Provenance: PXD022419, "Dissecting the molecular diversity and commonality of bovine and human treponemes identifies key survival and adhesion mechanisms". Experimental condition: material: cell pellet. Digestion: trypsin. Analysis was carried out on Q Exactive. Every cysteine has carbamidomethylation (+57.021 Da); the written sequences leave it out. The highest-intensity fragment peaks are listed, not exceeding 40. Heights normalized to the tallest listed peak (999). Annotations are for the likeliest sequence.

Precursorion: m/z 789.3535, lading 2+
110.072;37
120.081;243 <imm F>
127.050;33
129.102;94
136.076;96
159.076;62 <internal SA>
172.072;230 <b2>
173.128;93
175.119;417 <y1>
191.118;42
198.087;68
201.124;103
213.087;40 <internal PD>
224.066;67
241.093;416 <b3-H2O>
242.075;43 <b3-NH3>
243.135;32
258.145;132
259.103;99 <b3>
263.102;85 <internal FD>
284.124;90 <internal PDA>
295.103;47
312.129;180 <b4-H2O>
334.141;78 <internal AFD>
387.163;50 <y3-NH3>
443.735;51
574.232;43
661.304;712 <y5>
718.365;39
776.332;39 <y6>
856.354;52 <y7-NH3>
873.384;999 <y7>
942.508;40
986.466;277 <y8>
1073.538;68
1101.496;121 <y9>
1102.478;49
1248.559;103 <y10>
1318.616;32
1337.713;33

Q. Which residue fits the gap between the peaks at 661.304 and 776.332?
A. Observed 115.028, residue mass 115.027, matched to aspartate (D).

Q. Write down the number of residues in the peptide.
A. 14 residues long.

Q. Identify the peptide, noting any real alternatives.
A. NGSAFDIPDAWNDR, probability 0.99

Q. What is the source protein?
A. ABC transporter, solute-binding protein (FUT82_03110, A0A0B7GVX3, Treponema phagedenis), residues 244 to 257.

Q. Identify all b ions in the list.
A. b2 and b3.